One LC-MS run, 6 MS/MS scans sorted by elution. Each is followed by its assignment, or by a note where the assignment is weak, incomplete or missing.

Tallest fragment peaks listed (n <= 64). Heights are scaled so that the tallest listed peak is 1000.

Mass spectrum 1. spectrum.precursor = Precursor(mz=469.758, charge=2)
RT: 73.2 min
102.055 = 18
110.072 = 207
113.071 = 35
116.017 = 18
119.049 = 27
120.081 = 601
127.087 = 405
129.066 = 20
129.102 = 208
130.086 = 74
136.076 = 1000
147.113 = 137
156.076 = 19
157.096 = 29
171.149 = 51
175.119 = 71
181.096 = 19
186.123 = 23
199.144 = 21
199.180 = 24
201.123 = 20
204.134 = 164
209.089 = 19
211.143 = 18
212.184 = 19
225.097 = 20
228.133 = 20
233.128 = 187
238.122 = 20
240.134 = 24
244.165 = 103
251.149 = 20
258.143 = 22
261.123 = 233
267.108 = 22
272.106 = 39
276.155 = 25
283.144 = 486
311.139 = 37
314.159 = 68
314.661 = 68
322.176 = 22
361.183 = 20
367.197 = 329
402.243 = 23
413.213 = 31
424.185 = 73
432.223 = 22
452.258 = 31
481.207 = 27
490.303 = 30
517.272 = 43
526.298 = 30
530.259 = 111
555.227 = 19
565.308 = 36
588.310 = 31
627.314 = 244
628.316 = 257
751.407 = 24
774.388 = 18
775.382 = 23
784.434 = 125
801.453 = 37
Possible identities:
1. HPDVPFVK - 0.30
Marked peaks:
102.055 = 18 n/a
110.072 = 207 imm H
113.071 = 35 n/a
116.017 = 18 n/a
119.049 = 27 n/a
120.081 = 601 imm F
127.087 = 405 n/a
129.066 = 20 n/a
129.102 = 208 y1-H2O
130.086 = 74 y1-NH3
136.076 = 1000 n/a
147.113 = 137 y1
156.076 = 19 n/a
157.096 = 29 n/a
171.149 = 51 n/a
175.119 = 71 n/a
181.096 = 19 n/a
186.123 = 23 n/a
199.144 = 21 n/a
199.180 = 24 n/a
201.123 = 20 n/a
204.134 = 164 n/a
209.089 = 19 n/a
211.143 = 18 n/a
212.184 = 19 n/a
225.097 = 20 n/a
228.133 = 20 n/a
233.128 = 187 n/a
238.122 = 20 n/a
240.134 = 24 n/a
244.165 = 103 n/a
251.149 = 20 n/a
258.143 = 22 n/a
261.123 = 233 n/a
267.108 = 22 n/a
272.106 = 39 n/a
276.155 = 25 n/a
283.144 = 486 n/a
311.139 = 37 n/a
314.159 = 68 n/a
314.661 = 68 n/a
322.176 = 22 n/a
361.183 = 20 n/a
367.197 = 329 n/a
402.243 = 23 n/a
413.213 = 31 n/a
424.185 = 73 n/a
432.223 = 22 n/a
452.258 = 31 n/a
481.207 = 27 n/a
490.303 = 30 y4
517.272 = 43 n/a
526.298 = 30 n/a
530.259 = 111 n/a
555.227 = 19 n/a
565.308 = 36 n/a
588.310 = 31 n/a
627.314 = 244 n/a
628.316 = 257 n/a
751.407 = 24 n/a
774.388 = 18 b7-H2O
775.382 = 23 n/a
784.434 = 125 y7-NH3
801.453 = 37 y7

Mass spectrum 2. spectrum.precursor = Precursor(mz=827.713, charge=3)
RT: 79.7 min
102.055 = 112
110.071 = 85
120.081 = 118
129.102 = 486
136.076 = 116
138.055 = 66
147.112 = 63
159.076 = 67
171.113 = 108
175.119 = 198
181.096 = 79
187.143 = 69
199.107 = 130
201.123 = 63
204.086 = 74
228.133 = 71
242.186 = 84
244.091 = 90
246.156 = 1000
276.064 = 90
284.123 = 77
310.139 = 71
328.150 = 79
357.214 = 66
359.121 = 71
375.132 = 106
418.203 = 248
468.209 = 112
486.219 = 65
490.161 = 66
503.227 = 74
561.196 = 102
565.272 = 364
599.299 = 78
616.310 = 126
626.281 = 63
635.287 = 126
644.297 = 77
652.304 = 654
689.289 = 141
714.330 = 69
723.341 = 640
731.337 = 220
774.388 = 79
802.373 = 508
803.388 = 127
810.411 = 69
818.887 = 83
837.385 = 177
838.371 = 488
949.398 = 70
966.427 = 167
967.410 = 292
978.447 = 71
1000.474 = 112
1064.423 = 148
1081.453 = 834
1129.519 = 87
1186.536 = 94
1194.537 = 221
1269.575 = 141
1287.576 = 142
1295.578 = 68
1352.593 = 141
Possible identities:
1. IKDC[+57.0215]VDAPTEGTLNEN[+0.9840]ASFGDAR - 0.80
2. IKDC[+57.0215]VDAPTEGTLN[+0.9840]ENASFGDAR - 0.20
From protein: Large neutral amino acids transporter small subunit 3 (Slc43a1, Q8BSM7)
Organism: Mus musculus
Marked peaks (best match):
102.055 = 112 imm E
110.071 = 85 n/a
120.081 = 118 imm F
129.102 = 486 n/a
136.076 = 116 n/a
138.055 = 66 n/a
147.112 = 63 n/a
159.076 = 67 int. GT
171.113 = 108 int. PT-CO
175.119 = 198 y1
181.096 = 79 y3^2
187.143 = 69 n/a
199.107 = 130 int. PT
201.123 = 63 n/a
204.086 = 74 n/a
228.133 = 71 int. LN
242.186 = 84 b2
244.091 = 90 int. NE
246.156 = 1000 y2
276.064 = 90 int. DC[+57.0215]
284.123 = 77 int. DAP
310.139 = 71 int. PTE-H2O
328.150 = 79 int. PTE
357.214 = 66 b3
359.121 = 71 int. NEN[+0.9840]
375.132 = 106 int. DC[+57.0215]V
418.203 = 248 y4
468.209 = 112 n/a
486.219 = 65 int. PTEGT
490.161 = 66 int. DC[+57.0215]VD
503.227 = 74 int. KDC[+57.0215]V
561.196 = 102 n/a
565.272 = 364 y5
599.299 = 78 int. PTEGTL
616.310 = 126 b5
626.281 = 63 n/a
635.287 = 126 n/a
644.297 = 77 b12^2
652.304 = 654 y6
689.289 = 141 n/a
714.330 = 69 n/a
723.341 = 640 y7
731.337 = 220 b6
774.388 = 79 n/a
802.373 = 508 b7
803.388 = 127 n/a
810.411 = 69 n/a
818.887 = 83 n/a
837.385 = 177 n/a
838.371 = 488 y8
949.398 = 70 y9-H2O
966.427 = 167 n/a
967.410 = 292 y9
978.447 = 71 n/a
1000.474 = 112 b9
1064.423 = 148 y10-NH3
1081.453 = 834 y10
1129.519 = 87 b10
1186.536 = 94 b11
1194.537 = 221 y11
1269.575 = 141 b12-H2O
1287.576 = 142 b12
1295.578 = 68 y12
1352.593 = 141 n/a

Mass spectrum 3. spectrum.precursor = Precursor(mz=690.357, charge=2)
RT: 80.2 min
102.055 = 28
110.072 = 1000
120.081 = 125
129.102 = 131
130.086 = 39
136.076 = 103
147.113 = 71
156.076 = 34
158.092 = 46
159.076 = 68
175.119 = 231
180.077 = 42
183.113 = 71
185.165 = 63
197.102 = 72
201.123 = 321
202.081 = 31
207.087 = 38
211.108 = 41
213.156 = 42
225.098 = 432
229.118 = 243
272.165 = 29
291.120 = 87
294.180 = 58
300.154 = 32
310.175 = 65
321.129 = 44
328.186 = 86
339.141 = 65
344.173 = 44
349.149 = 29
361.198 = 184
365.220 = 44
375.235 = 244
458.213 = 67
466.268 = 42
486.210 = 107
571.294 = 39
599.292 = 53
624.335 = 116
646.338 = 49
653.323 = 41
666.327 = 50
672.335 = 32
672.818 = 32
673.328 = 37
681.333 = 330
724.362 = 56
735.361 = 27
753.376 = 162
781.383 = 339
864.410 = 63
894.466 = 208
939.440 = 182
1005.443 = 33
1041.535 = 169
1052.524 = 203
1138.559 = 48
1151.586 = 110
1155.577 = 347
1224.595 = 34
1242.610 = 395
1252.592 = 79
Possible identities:
1. EVVLE[+57.0215]EGTTAFK - 0.75
Marked peaks:
102.055 = 28 a1
110.072 = 1000 n/a
120.081 = 125 imm F
129.102 = 131 y1-H2O
130.086 = 39 y1-NH3
136.076 = 103 n/a
147.113 = 71 y1
156.076 = 34 n/a
158.092 = 46 n/a
159.076 = 68 n/a
175.119 = 231 n/a
180.077 = 42 n/a
183.113 = 71 n/a
185.165 = 63 n/a
197.102 = 72 n/a
201.123 = 321 a2
202.081 = 31 n/a
207.087 = 38 n/a
211.108 = 41 b2-H2O
213.156 = 42 n/a
225.098 = 432 n/a
229.118 = 243 b2
272.165 = 29 n/a
291.120 = 87 n/a
294.180 = 58 y2
300.154 = 32 n/a
310.175 = 65 b3-H2O
321.129 = 44 n/a
328.186 = 86 b3
339.141 = 65 n/a
344.173 = 44 n/a
349.149 = 29 n/a
361.198 = 184 n/a
365.220 = 44 y3
375.235 = 244 n/a
458.213 = 67 n/a
466.268 = 42 y4
486.210 = 107 n/a
571.294 = 39 n/a
599.292 = 53 n/a
624.335 = 116 y6
646.338 = 49 n/a
653.323 = 41 n/a
666.327 = 50 n/a
672.335 = 32 n/a
672.818 = 32 n/a
673.328 = 37 n/a
681.333 = 330 n/a
724.362 = 56 n/a
735.361 = 27 y7-H2O
753.376 = 162 y7
781.383 = 339 n/a
864.410 = 63 n/a
894.466 = 208 n/a
939.440 = 182 y8
1005.443 = 33 n/a
1041.535 = 169 n/a
1052.524 = 203 y9
1138.559 = 48 n/a
1151.586 = 110 y10
1155.577 = 347 n/a
1224.595 = 34 n/a
1242.610 = 395 n/a
1252.592 = 79 n/a

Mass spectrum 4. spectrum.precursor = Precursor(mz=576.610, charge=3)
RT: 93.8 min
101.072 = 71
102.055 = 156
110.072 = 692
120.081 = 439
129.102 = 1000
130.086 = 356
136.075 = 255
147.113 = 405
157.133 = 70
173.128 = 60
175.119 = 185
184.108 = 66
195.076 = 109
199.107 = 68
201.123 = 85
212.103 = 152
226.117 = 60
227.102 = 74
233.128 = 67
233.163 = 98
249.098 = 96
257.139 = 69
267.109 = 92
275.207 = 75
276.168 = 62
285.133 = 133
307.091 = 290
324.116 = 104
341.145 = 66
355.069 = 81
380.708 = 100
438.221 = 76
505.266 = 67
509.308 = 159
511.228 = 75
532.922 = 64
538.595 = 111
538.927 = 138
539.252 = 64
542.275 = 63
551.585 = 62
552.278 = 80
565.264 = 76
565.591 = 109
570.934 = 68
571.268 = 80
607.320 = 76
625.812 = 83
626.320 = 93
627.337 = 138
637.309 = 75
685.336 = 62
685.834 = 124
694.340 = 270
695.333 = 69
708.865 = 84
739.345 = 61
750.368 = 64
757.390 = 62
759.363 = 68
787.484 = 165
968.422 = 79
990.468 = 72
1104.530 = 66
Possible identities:
1. NPEHFLDDNHSFKK - 0.99
Calculated mass: 1726.8063 Da
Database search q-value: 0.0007
From protein: Cytochrome P450 2F2 (Cyp2f2, P33267)
Organism: Mus musculus
Residues the ladder does not order: N9-H10, S11-F12
Marked peaks:
101.072 = 71 n/a
102.055 = 156 imm E
110.072 = 692 imm H
120.081 = 439 imm F
129.102 = 1000 y1-H2O
130.086 = 356 y1-NH3
136.075 = 255 n/a
147.113 = 405 y1
157.133 = 70 n/a
173.128 = 60 n/a
175.119 = 185 n/a
184.108 = 66 a2
195.076 = 109 b2-NH3
199.107 = 68 int. PE-CO
201.123 = 85 n/a
212.103 = 152 b2
226.117 = 60 n/a
227.102 = 74 int. PE
233.128 = 67 n/a
233.163 = 98 n/a
249.098 = 96 int. EH-H2O
257.139 = 69 int. HF-CO
267.109 = 92 int. EH
275.207 = 75 y2
276.168 = 62 int. FK
285.133 = 133 int. HF
307.091 = 290 n/a
324.116 = 104 b3-NH3
341.145 = 66 b3
355.069 = 81 n/a
380.708 = 100 y6^2
438.221 = 76 y7^2
505.266 = 67 n/a
509.308 = 159 y4
511.228 = 75 int. PEHF
532.922 = 64 n/a
538.595 = 111 y13^3
538.927 = 138 y13^3+i
539.252 = 64 n/a
542.275 = 63 n/a
551.585 = 62 n/a
552.278 = 80 y9^2
565.264 = 76 n/a
565.591 = 109 n/a
570.934 = 68 precursor-NH3^3
571.268 = 80 precursor-NH3^3+i
607.320 = 76 n/a
625.812 = 83 y10^2
626.320 = 93 n/a
627.337 = 138 n/a
637.309 = 75 n/a
685.336 = 62 y11-H2O^2
685.834 = 124 y11-NH3^2
694.340 = 270 y11^2
695.333 = 69 n/a
708.865 = 84 n/a
739.345 = 61 int. PEHFLD
750.368 = 64 n/a
757.390 = 62 n/a
759.363 = 68 n/a
787.484 = 165 n/a
968.422 = 79 n/a
990.468 = 72 y8
1104.530 = 66 n/a

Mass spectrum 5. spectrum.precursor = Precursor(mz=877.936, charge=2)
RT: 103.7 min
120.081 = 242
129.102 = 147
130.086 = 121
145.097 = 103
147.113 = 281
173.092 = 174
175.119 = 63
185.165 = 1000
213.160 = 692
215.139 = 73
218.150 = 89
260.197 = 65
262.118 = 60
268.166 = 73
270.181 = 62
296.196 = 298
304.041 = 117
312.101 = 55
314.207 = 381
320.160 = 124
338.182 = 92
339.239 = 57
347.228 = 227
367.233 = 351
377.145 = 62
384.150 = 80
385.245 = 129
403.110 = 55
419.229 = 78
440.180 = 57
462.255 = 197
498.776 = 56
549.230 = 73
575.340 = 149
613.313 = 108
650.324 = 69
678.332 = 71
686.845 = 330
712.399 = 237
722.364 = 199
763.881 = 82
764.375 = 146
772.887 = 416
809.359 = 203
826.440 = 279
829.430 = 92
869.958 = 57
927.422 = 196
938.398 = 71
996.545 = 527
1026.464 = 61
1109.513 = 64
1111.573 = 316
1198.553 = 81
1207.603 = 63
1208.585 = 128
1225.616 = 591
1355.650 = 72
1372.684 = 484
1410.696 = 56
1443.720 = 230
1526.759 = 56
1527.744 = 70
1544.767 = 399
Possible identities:
1. EANSIVITPGYGLC[+47.9847]AAK - 0.40
Marked peaks:
120.081 = 242 n/a
129.102 = 147 y1-H2O
130.086 = 121 y1-NH3
145.097 = 103 n/a
147.113 = 281 y1
173.092 = 174 a2
175.119 = 63 n/a
185.165 = 1000 n/a
213.160 = 692 n/a
215.139 = 73 n/a
218.150 = 89 y2
260.197 = 65 n/a
262.118 = 60 n/a
268.166 = 73 n/a
270.181 = 62 n/a
296.196 = 298 n/a
304.041 = 117 n/a
312.101 = 55 n/a
314.207 = 381 n/a
320.160 = 124 n/a
338.182 = 92 n/a
339.239 = 57 n/a
347.228 = 227 n/a
367.233 = 351 n/a
377.145 = 62 n/a
384.150 = 80 b4-H2O
385.245 = 129 n/a
403.110 = 55 n/a
419.229 = 78 n/a
440.180 = 57 y4
462.255 = 197 n/a
498.776 = 56 n/a
549.230 = 73 n/a
575.340 = 149 n/a
613.313 = 108 n/a
650.324 = 69 n/a
678.332 = 71 n/a
686.845 = 330 n/a
712.399 = 237 n/a
722.364 = 199 n/a
763.881 = 82 n/a
764.375 = 146 n/a
772.887 = 416 n/a
809.359 = 203 n/a
826.440 = 279 n/a
829.430 = 92 n/a
869.958 = 57 n/a
927.422 = 196 y9
938.398 = 71 n/a
996.545 = 527 n/a
1026.464 = 61 n/a
1109.513 = 64 n/a
1111.573 = 316 n/a
1198.553 = 81 n/a
1207.603 = 63 n/a
1208.585 = 128 n/a
1225.616 = 591 n/a
1355.650 = 72 n/a
1372.684 = 484 n/a
1410.696 = 56 n/a
1443.720 = 230 n/a
1526.759 = 56 n/a
1527.744 = 70 n/a
1544.767 = 399 n/a

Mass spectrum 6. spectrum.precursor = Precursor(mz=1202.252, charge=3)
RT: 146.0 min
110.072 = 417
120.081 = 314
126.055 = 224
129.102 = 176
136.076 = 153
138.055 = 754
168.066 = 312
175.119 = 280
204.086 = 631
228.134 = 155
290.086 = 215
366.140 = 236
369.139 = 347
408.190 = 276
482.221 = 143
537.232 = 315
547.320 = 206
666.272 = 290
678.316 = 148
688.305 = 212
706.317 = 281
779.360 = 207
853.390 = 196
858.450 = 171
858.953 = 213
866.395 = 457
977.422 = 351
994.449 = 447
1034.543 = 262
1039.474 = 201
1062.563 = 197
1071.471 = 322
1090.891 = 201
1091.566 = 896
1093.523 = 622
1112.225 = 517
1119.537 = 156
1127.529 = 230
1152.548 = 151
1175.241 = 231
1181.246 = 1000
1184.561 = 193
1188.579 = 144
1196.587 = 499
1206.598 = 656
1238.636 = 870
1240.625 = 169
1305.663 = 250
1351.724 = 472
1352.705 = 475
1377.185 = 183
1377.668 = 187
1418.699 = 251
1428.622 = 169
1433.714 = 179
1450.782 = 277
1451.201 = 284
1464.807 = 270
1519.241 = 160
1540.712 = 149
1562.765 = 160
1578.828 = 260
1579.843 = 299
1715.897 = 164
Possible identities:
1. [+27.9949]-QDPLSHFNMDTLLM[+15.9949]TTHNLLFGGTETVGTTLR - 0.30
2. [+27.9949]-QDPLSHFNM[+15.9949]DTLLMTTHNLLFGGTETVGTTLR - 0.10
Marked peaks (best match):
110.072 = 417 imm H
120.081 = 314 imm F
126.055 = 224 n/a
129.102 = 176 n/a
136.076 = 153 n/a
138.055 = 754 n/a
168.066 = 312 n/a
175.119 = 280 y1
204.086 = 631 n/a
228.134 = 155 n/a
290.086 = 215 n/a
366.140 = 236 n/a
369.139 = 347 b3
408.190 = 276 n/a
482.221 = 143 b4
537.232 = 315 n/a
547.320 = 206 y5
666.272 = 290 n/a
678.316 = 148 a6
688.305 = 212 b6-H2O
706.317 = 281 b6
779.360 = 207 n/a
853.390 = 196 b7
858.450 = 171 y16^2
858.953 = 213 y16^2+i
866.395 = 457 n/a
977.422 = 351 n/a
994.449 = 447 n/a
1034.543 = 262 y10
1039.474 = 201 n/a
1062.563 = 197 n/a
1071.471 = 322 n/a
1090.891 = 201 n/a
1091.566 = 896 y11
1093.523 = 622 n/a
1112.225 = 517 n/a
1119.537 = 156 n/a
1127.529 = 230 b19^2
1152.548 = 151 n/a
1175.241 = 231 n/a
1181.246 = 1000 n/a
1184.561 = 193 n/a
1188.579 = 144 n/a
1196.587 = 499 precursor-NH3^3
1206.598 = 656 n/a
1238.636 = 870 y12
1240.625 = 169 n/a
1305.663 = 250 n/a
1351.724 = 472 y13
1352.705 = 475 n/a
1377.185 = 183 n/a
1377.668 = 187 n/a
1418.699 = 251 n/a
1428.622 = 169 n/a
1433.714 = 179 n/a
1450.782 = 277 n/a
1451.201 = 284 n/a
1464.807 = 270 y14
1519.241 = 160 n/a
1540.712 = 149 b13
1562.765 = 160 n/a
1578.828 = 260 y15
1579.843 = 299 y15+i
1715.897 = 164 y16

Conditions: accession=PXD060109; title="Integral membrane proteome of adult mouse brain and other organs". Species sampled: Mus musculus. Protease for the digest: trypsin.